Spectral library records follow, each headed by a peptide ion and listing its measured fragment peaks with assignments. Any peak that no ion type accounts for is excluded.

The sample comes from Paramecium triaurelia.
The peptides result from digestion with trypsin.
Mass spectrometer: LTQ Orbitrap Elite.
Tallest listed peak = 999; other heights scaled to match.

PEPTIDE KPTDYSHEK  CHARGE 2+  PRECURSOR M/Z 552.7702
110.071	218	immonium H
129.101	244	y_1-H2O
130.084	91	y_1-NH3
147.113	142	y_1
226.155	132	b_2
258.145	124	y_2-H2O
276.155	151	y_2
413.216	59	y_3
415.194	96	b_7++
479.717	181	b_8++
488.723	515	y_8++
500.242	45	y_4
543.761	645	precursor-H2O++
663.311	120	y_5
701.292	40	internal PTDYSH
778.340	119	y_6
861.370	62	y_7-H2O
879.386	340	y_7
958.428	186	b_8
976.438	999	y_8
Certainty: 99%

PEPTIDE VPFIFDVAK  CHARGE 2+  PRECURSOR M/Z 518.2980
120.080	100	immonium F
147.112	84	y_1
169.132	99	a_2
197.128	92	b_2
317.218	97	y_3
344.198	46	b_3
358.213	66	internal PFI
362.172	23	internal FDV
376.188	25	internal IFD
432.241	55	y_4
468.763	999	y_8++
579.314	260	y_5
620.308	98	internal PFIFD
692.398	435	y_6
839.467	617	y_7
936.520	180	y_8
Certainty: 99%

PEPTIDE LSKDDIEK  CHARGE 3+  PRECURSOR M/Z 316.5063
102.054	19	immonium E
129.101	608	y_1-H2O
147.112	164	y_1
173.128	15	a_2
201.123	19	b_2
216.134	105	internal SK
231.061	14	internal DD
243.133	17	internal IE
258.144	135	y_2-H2O
276.155	140	y_2
280.139	20	b_5++
331.161	46	internal SKD
344.145	62	internal DDI
359.156	19	internal KDD
365.684	112	y_6-NH3++
374.197	197	y_6++
389.239	114	y_3
408.706	103	y_7-H2O++
417.713	999	y_7++
446.188	131	internal SKDD
473.188	30	internal DDIE
504.266	87	y_4
531.277	56	a_5
541.262	22	b_5-H2O
559.272	108	b_5
601.281	49	y_5-H2O
619.293	744	y_5
747.390	41	y_6
Certainty: 99%

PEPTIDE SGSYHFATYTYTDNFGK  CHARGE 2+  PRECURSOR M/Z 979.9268
110.072	394	immonium H
120.081	268	immonium F
129.102	241	y_1-H2O
136.076	613	immonium Y
147.113	399	y_1
204.134	624	y_2
232.094	94	b_3
285.134	213	internal HF
351.202	332	y_3
388.160	82	internal SYH
465.246	327	y_4
504.222	789	a_5
532.216	925	b_5
580.272	277	y_5
651.293	439	a_6
679.286	816	b_6
750.323	377	b_7
844.389	304	y_7
851.370	326	b_8
1108.494	375	y_9
1209.541	388	y_10
1280.585	977	y_11
1427.651	999	y_12
Certainty: 99%